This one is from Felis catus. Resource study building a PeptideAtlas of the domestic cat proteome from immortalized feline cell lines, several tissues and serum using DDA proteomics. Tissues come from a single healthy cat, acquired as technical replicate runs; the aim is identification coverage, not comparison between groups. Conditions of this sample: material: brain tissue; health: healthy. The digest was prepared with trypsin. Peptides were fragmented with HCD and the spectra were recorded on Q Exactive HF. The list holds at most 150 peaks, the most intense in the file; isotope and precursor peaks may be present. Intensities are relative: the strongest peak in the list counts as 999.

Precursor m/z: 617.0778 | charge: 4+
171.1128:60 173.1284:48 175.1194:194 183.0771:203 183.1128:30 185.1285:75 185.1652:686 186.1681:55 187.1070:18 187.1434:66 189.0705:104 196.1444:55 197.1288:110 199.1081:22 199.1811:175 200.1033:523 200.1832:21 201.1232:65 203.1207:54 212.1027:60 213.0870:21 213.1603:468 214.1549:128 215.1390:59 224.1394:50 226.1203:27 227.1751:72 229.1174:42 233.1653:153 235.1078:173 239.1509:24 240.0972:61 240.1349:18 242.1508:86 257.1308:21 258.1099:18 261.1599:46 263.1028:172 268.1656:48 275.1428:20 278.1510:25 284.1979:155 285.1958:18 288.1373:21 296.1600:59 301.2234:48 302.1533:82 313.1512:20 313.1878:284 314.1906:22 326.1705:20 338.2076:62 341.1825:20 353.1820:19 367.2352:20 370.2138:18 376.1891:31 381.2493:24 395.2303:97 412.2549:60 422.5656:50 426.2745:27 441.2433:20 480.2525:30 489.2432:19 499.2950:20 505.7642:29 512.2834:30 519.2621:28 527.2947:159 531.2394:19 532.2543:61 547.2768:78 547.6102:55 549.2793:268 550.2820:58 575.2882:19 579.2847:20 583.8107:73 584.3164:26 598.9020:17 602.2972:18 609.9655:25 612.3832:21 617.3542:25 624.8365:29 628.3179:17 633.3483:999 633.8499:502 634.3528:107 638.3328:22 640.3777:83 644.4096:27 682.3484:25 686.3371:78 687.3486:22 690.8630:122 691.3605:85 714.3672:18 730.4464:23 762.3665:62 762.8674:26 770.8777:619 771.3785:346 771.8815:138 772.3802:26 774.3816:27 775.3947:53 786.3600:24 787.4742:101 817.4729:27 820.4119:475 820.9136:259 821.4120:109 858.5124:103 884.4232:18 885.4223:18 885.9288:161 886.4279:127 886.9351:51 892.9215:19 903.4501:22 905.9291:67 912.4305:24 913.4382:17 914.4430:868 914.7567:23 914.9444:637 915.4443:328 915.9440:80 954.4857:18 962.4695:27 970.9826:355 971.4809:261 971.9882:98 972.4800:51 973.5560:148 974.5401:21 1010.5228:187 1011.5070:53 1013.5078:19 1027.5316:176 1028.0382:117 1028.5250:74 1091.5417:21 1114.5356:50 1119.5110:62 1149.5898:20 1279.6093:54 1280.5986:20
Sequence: VLAQLLGMVC(cam)DVRPQVHPNYR - 99%
Modified residues: carbamidomethylation on C10 | Chemical formula: C108H177N33O29S2 | Explained intensity: 76% | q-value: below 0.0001 | Protein: V-type proton ATPase subunit G (ATP6V1G2, A0ABI7ZCS3) | Position in protein: 135-155 | Taxon: Felis catus
Ions assigned:
y10++ 633.35
y15++ 914.44
a2+ 185.17
y15++ isotope 914.94
y12++ 770.88
AQ internal 200.10
y10++ isotope 633.85
y13++ 820.41
b2+ 213.16
y16++ 970.98
y12++ isotope 771.38
y15++ 2nd isotope 915.44
LAQ internal 313.19
y4+ 549.28
y16++ isotope 971.48
y13++ isotope 820.91
y1+ 175.12
y8+ 1010.52
y17++ 1027.53
LL-CO internal 199.18
y14++ 885.93
b3+ 284.20
y12++ 2nd isotope 771.88
QL-CO internal 214.15
y14++ isotope 886.43
y11++ 690.86
y17++ isotope 1028.04
y13++ 2nd isotope 821.41
y10++ 2nd isotope 634.35
GM internal 189.07
y16++ 2nd isotope 971.99
b4-NH3+ 395.23
QL internal 242.15
y11++ isotope 691.36
LGM internal 302.15
y15++ 3rd isotope 915.94
y5+ 686.34
y13+++ 547.28
LA internal 185.13
y9++ 583.81
LL internal 227.18
y15-NH3++ 905.93
y12-NH3++ 762.37
y4-NH3+ 532.25
b4+ 412.25
PN internal 212.10
LG internal 171.11
y4+ isotope 550.28
y13+++ isotope 547.61
a2+ isotope 186.17
y14++ 2nd isotope 886.94
y10+++ 422.57
y8++ 505.76
y10-NH3++ 624.84
y16-NH3++ 962.47
LAQL internal 426.27
PQ internal 226.12
y9++ isotope 584.32
y12++ 3rd isotope 772.38
y12-NH3++ isotope 762.87
y11-NH3++ 682.35
y15+++ 609.97
LAQ internal isotope 314.19
GMV internal 288.14
LL-CO internal isotope 200.18
y4++ 275.14
y9-NH3+ 1149.59
C(cam)DVR internal 531.24